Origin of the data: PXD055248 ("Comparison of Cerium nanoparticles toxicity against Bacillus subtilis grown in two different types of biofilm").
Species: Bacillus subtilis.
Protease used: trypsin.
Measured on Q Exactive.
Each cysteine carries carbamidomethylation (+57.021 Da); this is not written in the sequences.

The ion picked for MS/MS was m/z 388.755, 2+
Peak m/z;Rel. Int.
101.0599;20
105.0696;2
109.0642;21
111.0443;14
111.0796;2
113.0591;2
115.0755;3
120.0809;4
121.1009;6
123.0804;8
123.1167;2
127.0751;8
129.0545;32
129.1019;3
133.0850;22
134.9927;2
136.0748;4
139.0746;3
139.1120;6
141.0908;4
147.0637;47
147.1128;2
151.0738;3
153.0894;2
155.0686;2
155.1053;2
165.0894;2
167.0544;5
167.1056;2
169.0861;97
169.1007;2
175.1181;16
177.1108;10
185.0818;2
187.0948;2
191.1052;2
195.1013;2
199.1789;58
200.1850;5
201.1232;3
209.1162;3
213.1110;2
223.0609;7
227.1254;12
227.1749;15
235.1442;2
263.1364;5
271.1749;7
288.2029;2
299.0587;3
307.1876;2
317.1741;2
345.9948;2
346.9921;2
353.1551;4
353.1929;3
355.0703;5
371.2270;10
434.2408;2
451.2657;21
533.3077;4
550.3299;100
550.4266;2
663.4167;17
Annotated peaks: 120.0809 [imm. F]; 129.1019 [y1-H2O]; 147.1128 [y1]; 199.1789 [a2]; 227.1749 [b2]; 307.1876 [b6-NH3++]; 533.3077 [y5-NH3]; 550.3299 [y5]; 663.4167 [y6]
Proposed peptide: LLAGFKK
Assignment confidence: 65%
Competing matches: none in contention